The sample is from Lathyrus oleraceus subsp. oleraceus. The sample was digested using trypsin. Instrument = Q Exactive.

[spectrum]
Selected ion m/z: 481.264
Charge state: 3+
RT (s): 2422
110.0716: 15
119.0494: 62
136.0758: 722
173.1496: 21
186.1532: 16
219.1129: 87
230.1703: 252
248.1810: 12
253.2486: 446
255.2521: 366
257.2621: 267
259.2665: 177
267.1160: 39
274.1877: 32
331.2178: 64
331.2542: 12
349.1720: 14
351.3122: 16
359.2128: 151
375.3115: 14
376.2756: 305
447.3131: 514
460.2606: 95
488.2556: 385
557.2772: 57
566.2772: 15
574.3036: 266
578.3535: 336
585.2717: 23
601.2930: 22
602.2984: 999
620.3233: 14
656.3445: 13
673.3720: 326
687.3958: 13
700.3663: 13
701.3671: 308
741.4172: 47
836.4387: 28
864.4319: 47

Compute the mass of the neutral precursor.
Subtract 1.00728 from the m/z and multiply the result by 3: 1440.770 Da.

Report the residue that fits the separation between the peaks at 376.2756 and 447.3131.
The gap amounts to 71.0375; the matching residue is alanine (A) at residue mass 71.0371.

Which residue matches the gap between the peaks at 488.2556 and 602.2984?
Gap 114.0428: asparagine (N), residue mass 114.0429.

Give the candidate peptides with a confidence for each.
[TMT6plex]-EENVYMAK[TMT6plex]
ID confidence: 0.99
Alternatives: none

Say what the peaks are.
136.0758 -> Y immonium | 230.1703 -> tag ion | 331.2178 -> a1 | 359.2128 -> b1 | 376.2756 -> y1 | 447.3131 -> y2 | 460.2606 -> a2 | 488.2556 -> b2 | 574.3036 -> a3 | 578.3535 -> y3 | 585.2717 -> b3-17 | 602.2984 -> b3 | 673.3720 -> a4 | 701.3671 -> b4 | 741.4172 -> y4 | 836.4387 -> a5 | 864.4319 -> b5

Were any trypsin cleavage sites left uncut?
There are none.

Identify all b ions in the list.
b1, b2, b3, b4 and b5.